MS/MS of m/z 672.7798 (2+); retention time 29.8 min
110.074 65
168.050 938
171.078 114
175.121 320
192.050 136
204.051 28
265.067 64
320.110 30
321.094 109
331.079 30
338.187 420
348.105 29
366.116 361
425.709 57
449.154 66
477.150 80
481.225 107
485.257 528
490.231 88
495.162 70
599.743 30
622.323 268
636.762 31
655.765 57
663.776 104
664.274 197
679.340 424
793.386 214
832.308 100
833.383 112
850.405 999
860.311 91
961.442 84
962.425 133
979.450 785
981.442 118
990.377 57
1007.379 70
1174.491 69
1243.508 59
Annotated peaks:
m/z 175.121: y1 +R
m/z 338.187: y2 +Y
m/z 485.257: y3 +F
m/z 622.323: y4 +H
m/z 679.340: y5 +G
m/z 793.386: y6 +N
m/z 850.405: y7 +G
m/z 425.709: y7++
m/z 979.450: y8 +E
m/z 490.231: y8++
m/z 366.116: b2 +[+42.0106]-C[+57.0215]Y
m/z 495.162: b3 +E
m/z 860.311: b7
m/z 1007.379: b8 +F
m/z 833.383: y7-NH3
m/z 961.442: y8-H2O
m/z 962.425: y8-NH3
m/z 481.225: y8-H2O++
m/z 348.105: b2-H2O
m/z 477.150: b3-H2O
m/z 663.776: p-H2O++
m/z 664.274: p-NH3++
m/z 110.074: immonium H
ID: [+42.0106]-C[+57.0215]YEGNGHFYR
Probability: 99%
Modified residues: acetylation on the N-terminus and carbamidomethylation on C1
Elemental formula: C59H77N17O18S
Calculated monoisotopic mass: 1343.5353 Da
Backbone bonds with an ion: 8 of 9
From protein: Urokinase-type plasminogen activator (PLAU, P00749)
Residues: 70-79
Protein's organism: Homo sapiens

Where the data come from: Biological source: Homo sapiens. The data were collected using HCD fragmentation.